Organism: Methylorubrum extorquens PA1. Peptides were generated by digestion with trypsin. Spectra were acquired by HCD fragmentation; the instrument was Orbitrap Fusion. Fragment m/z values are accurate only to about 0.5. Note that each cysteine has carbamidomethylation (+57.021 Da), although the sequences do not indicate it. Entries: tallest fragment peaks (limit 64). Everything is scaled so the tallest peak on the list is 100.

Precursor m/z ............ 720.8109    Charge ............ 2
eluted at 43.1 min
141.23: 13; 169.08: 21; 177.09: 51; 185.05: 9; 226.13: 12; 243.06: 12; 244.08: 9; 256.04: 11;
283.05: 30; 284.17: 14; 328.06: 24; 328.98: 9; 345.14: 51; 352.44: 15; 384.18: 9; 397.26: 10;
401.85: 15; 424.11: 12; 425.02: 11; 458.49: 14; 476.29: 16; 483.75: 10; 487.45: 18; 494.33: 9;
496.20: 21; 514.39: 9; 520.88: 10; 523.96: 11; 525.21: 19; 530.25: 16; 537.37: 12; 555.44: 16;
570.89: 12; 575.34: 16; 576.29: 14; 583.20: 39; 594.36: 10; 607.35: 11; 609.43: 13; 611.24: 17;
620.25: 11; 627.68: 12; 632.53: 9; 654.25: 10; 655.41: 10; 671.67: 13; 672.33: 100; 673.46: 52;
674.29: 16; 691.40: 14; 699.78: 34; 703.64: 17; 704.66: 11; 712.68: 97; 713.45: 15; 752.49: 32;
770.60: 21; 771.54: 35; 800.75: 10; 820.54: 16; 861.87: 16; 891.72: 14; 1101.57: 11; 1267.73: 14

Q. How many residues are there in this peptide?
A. The peptide is 14 residues long.

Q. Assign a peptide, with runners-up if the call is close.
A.
#1 LEDEPANPDDPASA (very strong)

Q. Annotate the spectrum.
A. 177.09 [y2], 345.14 [y4], 575.34 [y6], 672.33 [y7], 243.06 [b2], 487.45 [b4], 654.25 [y7-H2O], 712.68 [precursor-NH3++], 673.46 [y7 M+1]

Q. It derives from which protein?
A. Anti-sigma factor (KEC54_16210, A0A2N9AQ40), residues 60 to 73.

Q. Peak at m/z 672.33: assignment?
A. Peak at m/z 672.33, assigned y7: the last 7 residues (PDDPASA), charge 1+.

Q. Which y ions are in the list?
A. y2, y4, y6 and y7.

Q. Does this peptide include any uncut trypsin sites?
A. No.